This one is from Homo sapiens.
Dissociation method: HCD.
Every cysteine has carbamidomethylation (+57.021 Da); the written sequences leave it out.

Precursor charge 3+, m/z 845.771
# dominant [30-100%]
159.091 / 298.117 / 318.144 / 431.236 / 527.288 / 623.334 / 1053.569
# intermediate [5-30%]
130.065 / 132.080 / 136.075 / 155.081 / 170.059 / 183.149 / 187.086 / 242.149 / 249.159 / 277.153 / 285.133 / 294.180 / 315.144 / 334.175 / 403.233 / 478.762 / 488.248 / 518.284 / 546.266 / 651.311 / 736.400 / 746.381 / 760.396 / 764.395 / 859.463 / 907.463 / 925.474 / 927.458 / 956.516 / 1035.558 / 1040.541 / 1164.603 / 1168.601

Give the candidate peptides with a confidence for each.
PGYLGYLYLQWQPPLSLDHFK, probability 0.99

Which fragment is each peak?
| m/z | ion |
|---|---|
| 136.075 | Y immonium |
| 155.081 | b2 |
| 159.091 | W immonium |
| 242.149 | internal LQ |
| 277.153 | y2-17 |
| 285.133 | internal HF |
| 294.180 | y2 |
| 315.144 | internal QW |
| 318.144 | b3 |
| 334.175 | internal GYL |
| 478.762 | y8^2 |
| 488.248 | b5 |
| 518.284 | y9-18^2 |
| 527.288 | y9^2 |
| 546.266 | y4 |
| 623.334 | internal PPLSLD |
| 651.311 | b6 |
| 736.400 | a7 |
| 746.381 | y6 |
| 764.395 | b7 |
| 859.463 | y7 |
| 927.458 | b8 |
| 956.516 | y8 |
| 1035.558 | y9-18 |
| 1040.541 | b9 |
| 1053.569 | y9 |
| 1164.603 | y10-17 |
| 1168.601 | b10 |

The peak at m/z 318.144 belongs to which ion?
At m/z 318.144 the ion is b3, which denotes the first 3 residues (PGY), charge 1+.